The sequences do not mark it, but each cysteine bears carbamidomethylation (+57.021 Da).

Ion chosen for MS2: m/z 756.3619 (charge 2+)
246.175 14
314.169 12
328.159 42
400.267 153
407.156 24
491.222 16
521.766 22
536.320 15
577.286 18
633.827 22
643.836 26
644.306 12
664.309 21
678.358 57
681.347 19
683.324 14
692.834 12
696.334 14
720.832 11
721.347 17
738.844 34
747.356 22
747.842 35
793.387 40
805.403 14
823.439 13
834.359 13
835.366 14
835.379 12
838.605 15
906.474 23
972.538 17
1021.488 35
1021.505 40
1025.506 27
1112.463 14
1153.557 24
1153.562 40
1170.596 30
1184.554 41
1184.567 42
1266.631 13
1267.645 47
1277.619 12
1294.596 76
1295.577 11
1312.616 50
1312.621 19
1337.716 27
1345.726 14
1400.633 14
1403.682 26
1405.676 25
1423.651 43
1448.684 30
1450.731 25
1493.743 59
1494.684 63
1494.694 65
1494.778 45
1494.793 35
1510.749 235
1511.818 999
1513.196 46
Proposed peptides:
#1 AQQYDLDYDPRK (99%)
Monoisotopic mass: 1510.7052 Da
Backbone bonds with an ion: 8 of 11
Order taken from the database: Y8-D9, P10-K12
Assignments:
328.159  b3+
400.267  y3+
407.156  QYD internal
491.222  b4+
678.358  y5+
720.832  y11++
747.356  precursor-H2O++
747.842  precursor-NH3++
793.387  y6+
834.359  b7+
906.474  y7+
1021.488  y8+
1112.463  b9+
1184.554  y9+
1294.596  y10-H2O+
1295.577  y10-NH3+
1312.616  y10+
1423.651  y11-NH3+

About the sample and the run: The sample originates from Chryseobacterium nematophagum. Overnight culture supernatants were filtered and proteins precipitated with TCA, then digested with trypsin by FASP. Peptides were run by nanoLC on a C18 Aurora column coupled to a timsTOF HT in DDA-PASEF mode. The sample: material: culture supernatant (secreted proteins); time: overnight culture; extract: TCA precipitation. Protease used: trypsin. MS instrument: timsTOF HT.